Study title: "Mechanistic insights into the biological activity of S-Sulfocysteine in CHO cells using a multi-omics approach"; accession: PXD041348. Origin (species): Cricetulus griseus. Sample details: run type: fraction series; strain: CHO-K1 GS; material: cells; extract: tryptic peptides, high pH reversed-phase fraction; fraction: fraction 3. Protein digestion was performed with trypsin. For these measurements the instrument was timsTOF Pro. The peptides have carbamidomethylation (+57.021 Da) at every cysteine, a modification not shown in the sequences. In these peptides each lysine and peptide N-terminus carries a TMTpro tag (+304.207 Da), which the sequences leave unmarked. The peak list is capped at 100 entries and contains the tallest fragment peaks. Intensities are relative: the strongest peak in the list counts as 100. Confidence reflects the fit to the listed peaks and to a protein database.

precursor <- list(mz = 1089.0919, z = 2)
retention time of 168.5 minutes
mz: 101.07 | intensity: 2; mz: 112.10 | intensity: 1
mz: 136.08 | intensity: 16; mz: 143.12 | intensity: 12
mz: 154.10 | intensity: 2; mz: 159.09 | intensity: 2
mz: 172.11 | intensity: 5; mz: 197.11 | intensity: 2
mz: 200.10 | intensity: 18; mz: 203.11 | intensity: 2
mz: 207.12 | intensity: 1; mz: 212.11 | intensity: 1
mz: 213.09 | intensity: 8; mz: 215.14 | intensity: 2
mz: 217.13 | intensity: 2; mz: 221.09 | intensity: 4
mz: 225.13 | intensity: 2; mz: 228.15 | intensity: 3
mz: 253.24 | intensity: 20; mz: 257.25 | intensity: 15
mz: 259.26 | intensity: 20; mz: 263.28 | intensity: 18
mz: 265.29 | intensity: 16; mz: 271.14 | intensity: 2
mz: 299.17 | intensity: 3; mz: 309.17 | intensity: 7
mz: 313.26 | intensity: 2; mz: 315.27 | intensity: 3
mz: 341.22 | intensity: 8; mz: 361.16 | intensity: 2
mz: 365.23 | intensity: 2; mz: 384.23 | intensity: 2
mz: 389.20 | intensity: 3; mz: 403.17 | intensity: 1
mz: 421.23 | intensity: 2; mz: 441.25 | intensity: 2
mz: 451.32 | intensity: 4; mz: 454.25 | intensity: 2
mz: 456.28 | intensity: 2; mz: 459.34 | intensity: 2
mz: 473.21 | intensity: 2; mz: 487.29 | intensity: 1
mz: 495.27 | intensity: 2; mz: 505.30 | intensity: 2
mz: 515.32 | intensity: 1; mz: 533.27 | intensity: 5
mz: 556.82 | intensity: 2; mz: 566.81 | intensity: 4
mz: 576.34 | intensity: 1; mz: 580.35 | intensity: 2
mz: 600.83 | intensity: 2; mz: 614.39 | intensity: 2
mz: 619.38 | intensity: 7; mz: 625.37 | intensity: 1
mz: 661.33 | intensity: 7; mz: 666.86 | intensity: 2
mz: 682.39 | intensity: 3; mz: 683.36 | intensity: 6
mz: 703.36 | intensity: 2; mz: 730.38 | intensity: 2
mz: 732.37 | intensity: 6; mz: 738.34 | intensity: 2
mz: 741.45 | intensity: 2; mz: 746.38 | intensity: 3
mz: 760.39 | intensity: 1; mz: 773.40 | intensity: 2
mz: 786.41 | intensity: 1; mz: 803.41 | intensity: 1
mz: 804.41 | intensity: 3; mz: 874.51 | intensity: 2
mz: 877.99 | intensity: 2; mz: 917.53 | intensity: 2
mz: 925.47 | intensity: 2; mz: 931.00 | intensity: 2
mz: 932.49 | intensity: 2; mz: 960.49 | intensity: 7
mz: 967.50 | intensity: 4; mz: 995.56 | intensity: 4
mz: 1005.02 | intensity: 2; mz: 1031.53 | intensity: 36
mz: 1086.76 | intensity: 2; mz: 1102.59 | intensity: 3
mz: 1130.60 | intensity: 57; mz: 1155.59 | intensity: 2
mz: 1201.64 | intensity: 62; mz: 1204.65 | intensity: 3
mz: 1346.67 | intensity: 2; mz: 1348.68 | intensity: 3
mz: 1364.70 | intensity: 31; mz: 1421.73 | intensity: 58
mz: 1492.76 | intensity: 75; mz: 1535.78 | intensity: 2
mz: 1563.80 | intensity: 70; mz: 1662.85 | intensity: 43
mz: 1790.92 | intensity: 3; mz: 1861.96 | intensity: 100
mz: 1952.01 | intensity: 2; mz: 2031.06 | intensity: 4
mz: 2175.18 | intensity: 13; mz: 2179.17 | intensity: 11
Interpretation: SINPDEAVAYGAAVQAAIL (very high)
Mods: only the fixed ones | Elemental formula: C91[13C]7H158N22[15N]2O31 | Calculated mass: 2176.1700 Da | Mass error: -0.4 ppm | Intensity explained: 67% | Bond coverage: 12 of 18 | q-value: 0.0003 | Cleavage: one end was not made by the enzyme | Order taken from the database: S1-N3, P4-E6, A17-L19
Assigned peaks:
515.32: y5
614.39: y6 +V
619.38: b3 +SIN
960.49: b6 +PDE
1031.53: b7 +A
1130.60: b8 +V
1201.64: b9 +A
1364.70: b10 +Y
1421.73: b11 +G
1492.76: b12 +A
1563.80: b13 +A
1662.85: b14 +V
1790.92: b15 +Q
1861.96: b16 +A
1346.67: b10-H2O
172.11: internal QA-CO
200.10: internal QA
213.09: internal PD
271.14: internal QAA
299.17: internal AVQ
384.23: internal QAAI
136.08: imm Y